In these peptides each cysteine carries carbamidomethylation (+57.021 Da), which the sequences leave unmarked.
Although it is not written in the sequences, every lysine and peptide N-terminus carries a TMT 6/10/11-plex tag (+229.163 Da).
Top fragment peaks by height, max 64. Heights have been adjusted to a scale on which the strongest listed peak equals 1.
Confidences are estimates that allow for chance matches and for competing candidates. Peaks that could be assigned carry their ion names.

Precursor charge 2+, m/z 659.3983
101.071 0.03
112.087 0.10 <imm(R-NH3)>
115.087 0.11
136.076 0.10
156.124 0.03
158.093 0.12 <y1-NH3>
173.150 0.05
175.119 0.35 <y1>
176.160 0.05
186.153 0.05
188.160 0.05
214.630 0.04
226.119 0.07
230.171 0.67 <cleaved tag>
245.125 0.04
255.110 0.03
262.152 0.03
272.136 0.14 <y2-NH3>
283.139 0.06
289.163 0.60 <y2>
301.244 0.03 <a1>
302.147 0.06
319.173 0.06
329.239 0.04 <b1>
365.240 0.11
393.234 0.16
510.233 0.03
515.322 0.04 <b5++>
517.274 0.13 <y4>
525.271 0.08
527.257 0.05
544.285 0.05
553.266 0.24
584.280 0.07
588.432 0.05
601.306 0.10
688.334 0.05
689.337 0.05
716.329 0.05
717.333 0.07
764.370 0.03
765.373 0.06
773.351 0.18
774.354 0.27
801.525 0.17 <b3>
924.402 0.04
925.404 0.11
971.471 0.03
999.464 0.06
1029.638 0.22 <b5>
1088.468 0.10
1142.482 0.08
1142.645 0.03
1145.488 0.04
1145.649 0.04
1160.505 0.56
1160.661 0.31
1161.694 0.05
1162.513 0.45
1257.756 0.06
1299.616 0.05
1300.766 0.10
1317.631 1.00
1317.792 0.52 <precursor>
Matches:
#1 VKDLDNR (80%)
Observed mass: 1316.782 Da

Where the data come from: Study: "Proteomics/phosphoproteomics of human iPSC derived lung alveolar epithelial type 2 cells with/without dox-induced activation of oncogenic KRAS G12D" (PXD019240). The sample comes from Homo sapiens. Sample conditions: strain: iPSC line with NKX2-1 GFP and SFTPC tdTomato reporters; material: iPSC-derived alveolar epithelial type 2 cells; genotype: doxycycline-inducible KRAS G12D in AAVS1; extract: whole proteome; tmt mix: doxycycline vs vehicle. Digested with trypsin. Source instrument: Q Exactive HF-X. The peak lists were processed by MaxQuant, which moves fragments of known charge to their 1+ m/z.